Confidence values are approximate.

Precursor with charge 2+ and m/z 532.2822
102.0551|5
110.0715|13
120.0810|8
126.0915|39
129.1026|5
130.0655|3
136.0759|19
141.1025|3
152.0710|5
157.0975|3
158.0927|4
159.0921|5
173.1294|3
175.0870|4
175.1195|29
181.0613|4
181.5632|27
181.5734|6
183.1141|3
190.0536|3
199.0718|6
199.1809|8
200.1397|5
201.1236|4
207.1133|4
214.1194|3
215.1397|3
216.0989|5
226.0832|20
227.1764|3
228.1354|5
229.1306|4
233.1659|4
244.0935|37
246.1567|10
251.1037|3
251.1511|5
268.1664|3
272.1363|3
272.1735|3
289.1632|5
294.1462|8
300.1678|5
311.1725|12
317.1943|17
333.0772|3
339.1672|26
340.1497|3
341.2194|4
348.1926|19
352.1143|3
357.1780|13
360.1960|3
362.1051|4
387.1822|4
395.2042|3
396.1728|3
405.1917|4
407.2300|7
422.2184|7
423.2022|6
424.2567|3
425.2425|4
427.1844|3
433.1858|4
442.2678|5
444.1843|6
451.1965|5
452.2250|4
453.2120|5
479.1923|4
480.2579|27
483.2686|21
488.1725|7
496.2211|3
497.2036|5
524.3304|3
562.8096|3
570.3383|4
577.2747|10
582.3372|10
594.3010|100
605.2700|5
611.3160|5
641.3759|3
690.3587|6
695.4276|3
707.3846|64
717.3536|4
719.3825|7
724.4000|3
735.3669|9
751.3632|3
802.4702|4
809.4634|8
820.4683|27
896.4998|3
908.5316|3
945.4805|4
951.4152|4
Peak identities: 175.1195 = y1+, 246.1567 = y2+, 317.1943 = y3+, 480.2579 = y4+, 594.3010 = y5+, 707.3846 = y6+, 820.4683 = y7+, 244.0935 = b2+, 357.1780 = b3+, 158.0927 = y1-NH3+, 229.1306 = y2-NH3+, 300.1678 = y3-NH3+, 577.2747 = y5-NH3+, 690.3587 = y6-NH3+, 226.0832 = b2-H2O+, 339.1672 = b3-H2O+, 340.1497 = b3-NH3+, 102.0551 = a1+, 216.0989 = a2+, 199.1809 = int. LL-CO, 200.1397 = int. NL-CO, 227.1764 = int. LL, 228.1354 = int. NL, 341.2194 = int. NLL, 136.0759 = Y immonium
Hits:
* ENLLNYAAR - 0.99
Modifications: none
Formula: C46H74N14O15
Precursor error: +3.8 ppm
Intensity explained: 51%
Neutral mass: 1062.550 Da
Order not shown by the fragments: E1-N2

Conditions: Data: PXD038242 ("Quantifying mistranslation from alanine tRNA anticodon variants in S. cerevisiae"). Sample from Saccharomyces cerevisiae. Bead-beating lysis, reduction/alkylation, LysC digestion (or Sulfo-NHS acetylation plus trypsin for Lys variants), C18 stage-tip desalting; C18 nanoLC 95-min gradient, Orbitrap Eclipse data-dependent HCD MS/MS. Sample conditions: material: cells; medium: medium lacking leucine and uracil. Enzyme: trypsin. Recorded with HCD fragmentation (instrument: Orbitrap Eclipse).